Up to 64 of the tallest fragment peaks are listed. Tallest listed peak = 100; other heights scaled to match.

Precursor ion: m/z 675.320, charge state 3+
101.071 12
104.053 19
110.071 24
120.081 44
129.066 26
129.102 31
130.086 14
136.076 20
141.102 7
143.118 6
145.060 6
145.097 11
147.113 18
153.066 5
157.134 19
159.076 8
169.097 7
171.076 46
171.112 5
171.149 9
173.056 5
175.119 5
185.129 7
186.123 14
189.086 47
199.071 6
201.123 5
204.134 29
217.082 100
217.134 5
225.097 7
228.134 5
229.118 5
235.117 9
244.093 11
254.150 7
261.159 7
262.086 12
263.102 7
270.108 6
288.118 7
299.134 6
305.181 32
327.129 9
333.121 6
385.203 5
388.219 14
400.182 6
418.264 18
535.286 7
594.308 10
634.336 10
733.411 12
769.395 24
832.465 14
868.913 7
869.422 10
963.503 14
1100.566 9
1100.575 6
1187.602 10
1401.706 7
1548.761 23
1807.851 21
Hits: {"TDAGMFDVSHMVVTDITGK": "99%"}
Mods: none
Intensity explained: 70%
Bonds covered: 14 of 18
Observed mass: 2022.938 Da
Fragment assignments: 217.08 = b2 | 189.09 = a2 | 120.08 = immonium F | 305.18 = y3 | 129.10 = y1-H2O | 204.13 = y2 | 129.07 = int AG | 110.07 = immonium H | 1548.76 = y14 | 1807.85 = y17 | 104.05 = immonium M | 147.11 = y1 | 418.26 = y4 | 130.09 = y1-NH3 | 186.12 = y2-H2O | 963.50 = y9 | 832.47 = y8 | 101.07 = int AG-CO | 733.41 = y7 | 244.09 = int DAG | 594.31 = y11(2+) | 1187.60 = y11 | 869.42 = y16(2+)+i | 634.34 = y6 | 327.13 = b4-H2O | 159.08 = int TG | 1401.71 = y13 | 225.10 = int SH | 263.10 = int FD | 868.91 = y16(2+) | 288.12 = b3 | 199.07 = b2-H2O | 270.11 = b3-H2O | 1100.58 = y10 | 229.12 = int DI | 201.12 = y4-NH3(2+)

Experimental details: The protease used was trypsin. Acquisition instrument: Q Exactive. Processing: isotope clusters collapsed and converted to charge 1; other peaks left as measured.